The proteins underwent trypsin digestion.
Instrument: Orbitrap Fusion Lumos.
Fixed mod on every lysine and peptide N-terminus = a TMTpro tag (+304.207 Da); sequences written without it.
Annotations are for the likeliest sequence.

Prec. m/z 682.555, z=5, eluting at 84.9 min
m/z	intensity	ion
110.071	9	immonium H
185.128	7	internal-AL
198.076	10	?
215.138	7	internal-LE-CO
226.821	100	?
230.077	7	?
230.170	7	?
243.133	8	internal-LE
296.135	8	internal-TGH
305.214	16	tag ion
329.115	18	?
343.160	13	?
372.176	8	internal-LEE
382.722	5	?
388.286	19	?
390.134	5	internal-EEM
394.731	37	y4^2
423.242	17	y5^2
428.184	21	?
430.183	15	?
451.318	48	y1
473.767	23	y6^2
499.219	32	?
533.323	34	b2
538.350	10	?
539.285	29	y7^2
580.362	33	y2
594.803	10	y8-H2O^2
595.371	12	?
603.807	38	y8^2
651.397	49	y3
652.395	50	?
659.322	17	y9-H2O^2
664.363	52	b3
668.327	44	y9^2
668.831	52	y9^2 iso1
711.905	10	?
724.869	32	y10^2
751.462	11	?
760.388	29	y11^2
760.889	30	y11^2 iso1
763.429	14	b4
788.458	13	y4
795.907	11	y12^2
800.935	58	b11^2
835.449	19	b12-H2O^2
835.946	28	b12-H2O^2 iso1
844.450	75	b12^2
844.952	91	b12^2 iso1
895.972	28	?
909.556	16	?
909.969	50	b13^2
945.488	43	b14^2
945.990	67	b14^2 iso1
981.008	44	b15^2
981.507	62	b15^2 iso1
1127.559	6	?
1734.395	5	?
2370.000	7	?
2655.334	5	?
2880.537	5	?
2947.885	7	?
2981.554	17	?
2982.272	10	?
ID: VEMVQIVRPEDSMAALEEMTGHAEK - almost certain, 99%
PTMs: only the fixed ones
Formula: C133[13C]14H244N34[15N]4O47S3
Share of listed intensity explained: 73%
Observed mass: 3407.739 Da